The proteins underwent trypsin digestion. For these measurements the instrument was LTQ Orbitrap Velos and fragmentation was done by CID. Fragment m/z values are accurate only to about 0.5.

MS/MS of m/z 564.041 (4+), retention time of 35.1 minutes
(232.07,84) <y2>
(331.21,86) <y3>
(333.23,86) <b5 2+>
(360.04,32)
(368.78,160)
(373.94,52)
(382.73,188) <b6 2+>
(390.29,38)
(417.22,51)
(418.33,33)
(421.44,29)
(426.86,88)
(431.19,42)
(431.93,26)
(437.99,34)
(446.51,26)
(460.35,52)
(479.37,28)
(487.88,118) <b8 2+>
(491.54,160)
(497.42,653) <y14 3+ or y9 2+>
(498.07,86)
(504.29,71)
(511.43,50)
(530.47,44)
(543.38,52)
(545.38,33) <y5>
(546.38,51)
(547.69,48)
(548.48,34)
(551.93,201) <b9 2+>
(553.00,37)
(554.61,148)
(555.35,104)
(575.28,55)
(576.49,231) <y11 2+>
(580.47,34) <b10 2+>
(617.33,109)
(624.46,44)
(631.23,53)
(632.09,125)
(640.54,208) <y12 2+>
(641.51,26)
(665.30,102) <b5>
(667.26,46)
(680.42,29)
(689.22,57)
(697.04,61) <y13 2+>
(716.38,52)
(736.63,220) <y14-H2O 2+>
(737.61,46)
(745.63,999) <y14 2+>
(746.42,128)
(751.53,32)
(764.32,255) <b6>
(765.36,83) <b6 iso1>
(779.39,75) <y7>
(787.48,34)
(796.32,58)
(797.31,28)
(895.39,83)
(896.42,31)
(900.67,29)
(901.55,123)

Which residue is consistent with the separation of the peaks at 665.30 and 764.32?
With a residue mass of 99.07, valine (V) matches the gap of 99.02.

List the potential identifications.
KNM(+15.99)M(+15.99)QVPLQGTTIPHDVVGR
Certainty: confident, 99%

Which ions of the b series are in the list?
b5, b6, b8, b9 and b10.

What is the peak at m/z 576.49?
The peak at m/z 576.49 is assigned to y11 2+, which represents the last 11 residues (GTTIPHDVVGR), charge 2+.

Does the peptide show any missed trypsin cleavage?
1 (after K1).

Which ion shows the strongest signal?
Peak m/z 745.63 -> y14 2+: the last 14 residues (PLQGTTIPHDVVGR), charge 2+.